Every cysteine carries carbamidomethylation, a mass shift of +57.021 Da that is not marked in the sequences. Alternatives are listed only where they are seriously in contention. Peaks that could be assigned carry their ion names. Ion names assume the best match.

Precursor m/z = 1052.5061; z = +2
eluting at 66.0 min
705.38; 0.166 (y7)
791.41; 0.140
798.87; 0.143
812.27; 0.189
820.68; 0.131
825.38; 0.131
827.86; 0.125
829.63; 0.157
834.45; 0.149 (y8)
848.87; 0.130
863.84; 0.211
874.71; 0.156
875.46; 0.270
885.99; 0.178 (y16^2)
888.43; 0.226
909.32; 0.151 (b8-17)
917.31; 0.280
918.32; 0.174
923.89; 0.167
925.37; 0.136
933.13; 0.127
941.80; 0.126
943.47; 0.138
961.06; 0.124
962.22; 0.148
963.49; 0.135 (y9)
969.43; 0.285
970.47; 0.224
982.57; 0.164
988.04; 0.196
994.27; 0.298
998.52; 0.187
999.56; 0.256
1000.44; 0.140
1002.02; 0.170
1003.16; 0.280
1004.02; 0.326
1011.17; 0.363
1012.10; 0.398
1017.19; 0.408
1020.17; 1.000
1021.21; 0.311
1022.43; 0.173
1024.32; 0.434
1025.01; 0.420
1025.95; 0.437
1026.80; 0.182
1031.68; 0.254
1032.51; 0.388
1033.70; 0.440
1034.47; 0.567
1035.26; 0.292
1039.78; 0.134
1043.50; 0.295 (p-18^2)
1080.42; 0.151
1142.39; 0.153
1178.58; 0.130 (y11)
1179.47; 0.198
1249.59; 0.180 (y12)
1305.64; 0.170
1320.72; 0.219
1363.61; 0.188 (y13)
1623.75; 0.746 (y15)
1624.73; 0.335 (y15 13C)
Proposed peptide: LGYM[+15.9949]PYNAQSEEFGIAGLK (90%)
Modifications: oxidation on M4; Elemental formula: C95H142N22O30S; Theoretical neutral mass: 2102.9983 Da; Mass error: -0.3 ppm; Share of listed intensity explained: 17%; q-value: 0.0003; Stretches of unproven order: L1-Y3, P5-Y6, Q9-S10, F13-K19

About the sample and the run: The digest was prepared with trypsin. The experiment used CID for fragmentation. MS2 resolution: low (0.5 m/z tolerance).